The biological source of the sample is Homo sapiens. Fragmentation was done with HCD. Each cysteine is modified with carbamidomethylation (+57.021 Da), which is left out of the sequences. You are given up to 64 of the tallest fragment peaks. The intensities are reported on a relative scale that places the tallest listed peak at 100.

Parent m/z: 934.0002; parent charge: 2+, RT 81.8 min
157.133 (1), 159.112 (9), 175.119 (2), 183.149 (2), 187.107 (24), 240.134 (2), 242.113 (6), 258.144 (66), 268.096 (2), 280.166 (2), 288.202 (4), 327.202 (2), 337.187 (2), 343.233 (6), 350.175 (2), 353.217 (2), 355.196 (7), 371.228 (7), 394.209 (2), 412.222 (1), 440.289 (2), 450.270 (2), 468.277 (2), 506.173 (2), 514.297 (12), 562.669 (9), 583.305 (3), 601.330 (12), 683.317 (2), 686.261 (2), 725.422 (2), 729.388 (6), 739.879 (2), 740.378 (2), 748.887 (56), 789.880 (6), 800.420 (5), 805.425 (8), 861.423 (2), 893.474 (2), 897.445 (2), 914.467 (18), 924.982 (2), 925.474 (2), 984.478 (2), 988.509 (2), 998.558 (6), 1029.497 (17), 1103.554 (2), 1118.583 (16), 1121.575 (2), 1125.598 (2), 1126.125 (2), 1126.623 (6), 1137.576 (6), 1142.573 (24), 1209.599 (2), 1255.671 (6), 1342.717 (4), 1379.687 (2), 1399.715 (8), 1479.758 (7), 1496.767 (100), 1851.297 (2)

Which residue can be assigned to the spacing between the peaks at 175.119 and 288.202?
The gap equals 113.083 and corresponds to leucine or isoleucine (L/I), which has a residue mass of 113.084.

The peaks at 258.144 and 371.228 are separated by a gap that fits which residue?
Taking the difference yields 113.084, in agreement with leucine or isoleucine (L/I), residue mass 113.084.

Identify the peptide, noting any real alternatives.
SVALPGSILDNAQSPELR
Probability: 0.99

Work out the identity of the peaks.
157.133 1 unknown
159.112 9 a2
175.119 2 y1
183.149 2 unknown
187.107 24 b2
240.134 2 b3-H2O
242.113 6 internal PGS
258.144 66 b3
268.096 2 unknown
280.166 2 unknown
288.202 4 y2
327.202 2 unknown
337.187 2 unknown
343.233 6 a4
350.175 2 unknown
353.217 2 b4-H2O
355.196 7 internal LPGS
371.228 7 b4
394.209 2 unknown
412.222 1 unknown
440.289 2 a5
450.270 2 b5-H2O
468.277 2 b5
506.173 2 unknown
514.297 12 y4
562.669 9 unknown
583.305 3 internal PGSILD
601.330 12 y5
683.317 2 unknown
686.261 2 unknown
725.422 2 b8
729.388 6 y6
739.879 2 y14-H2O++
740.378 2 y14-NH3++
748.887 56 y14++
789.880 6 unknown
800.420 5 y7
805.425 8 y15++
861.423 2 unknown
893.474 2 unknown
897.445 2 y8-NH3
914.467 18 y8
924.982 2 unknown
925.474 2 unknown
984.478 2 unknown
988.509 2 unknown
998.558 6 unknown
1029.497 17 y9
1103.554 2 unknown
1118.583 16 unknown
1121.575 2 b12-NH3
1125.598 2 unknown
1126.125 2 unknown
1126.623 6 unknown
1137.576 6 unknown
1142.573 24 y10
1209.599 2 unknown
1255.671 6 y11
1342.717 4 unknown
1379.687 2 unknown
1399.715 8 y13
1479.758 7 unknown
1496.767 100 y14
1851.297 2 unknown

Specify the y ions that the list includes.
y1, y2, y4, y5, y6, y7, y8, y9, y10, y11, y13, y14 and y15.

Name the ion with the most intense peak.
m/z 1496.767 is due to y14, that is, the last 14 residues (PGSILDNAQSPELR), charge 1+.

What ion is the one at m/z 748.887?
Ion: y14++. m/z: 748.887. Corresponds to the last 14 residues (PGSILDNAQSPELR), charge 2+.